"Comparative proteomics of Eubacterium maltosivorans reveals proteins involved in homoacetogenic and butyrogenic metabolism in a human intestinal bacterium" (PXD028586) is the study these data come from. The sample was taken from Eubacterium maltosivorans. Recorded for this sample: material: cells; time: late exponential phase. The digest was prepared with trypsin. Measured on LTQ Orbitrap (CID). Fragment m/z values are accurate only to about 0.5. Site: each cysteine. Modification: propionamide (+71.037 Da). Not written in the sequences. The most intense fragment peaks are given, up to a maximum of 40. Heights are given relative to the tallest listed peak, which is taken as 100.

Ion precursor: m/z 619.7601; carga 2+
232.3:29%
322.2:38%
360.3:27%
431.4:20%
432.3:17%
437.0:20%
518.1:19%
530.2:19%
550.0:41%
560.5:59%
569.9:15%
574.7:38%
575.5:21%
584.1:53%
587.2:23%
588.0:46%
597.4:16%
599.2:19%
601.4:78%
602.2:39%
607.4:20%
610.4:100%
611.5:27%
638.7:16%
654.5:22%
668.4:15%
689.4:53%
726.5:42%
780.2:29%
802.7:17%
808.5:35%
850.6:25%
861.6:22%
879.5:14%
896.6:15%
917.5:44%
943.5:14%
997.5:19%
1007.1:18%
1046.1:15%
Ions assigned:
mz,ion
232.3,y2
360.3,y3
431.4,y4
560.5,y5
689.4,y6
802.7,y7
917.5,y8
322.2,b2
437.0,b3
550.0,b4
808.5,b6
879.5,b7
610.4,precursor-H2O^2+
Top candidate: M[+15.9949]CDLEEAQGR
ID confidence: 99%
Runners-up: none found
PTMs: oxidation on M1; Theoretical neutral mass: 1237.5067 Da; Error: -0.9 ppm; Bond coverage: 7 of 9; From protein: Dihydroxyacetone kinase subunit DhaK (CPZ25_014550, A0A4P9CD33); Position in protein: 29-38; Taxon: Eubacterium maltosivorans; Neutral mass: 1237.506 Da; Order not shown by the fragments: M1-C2, G9-R10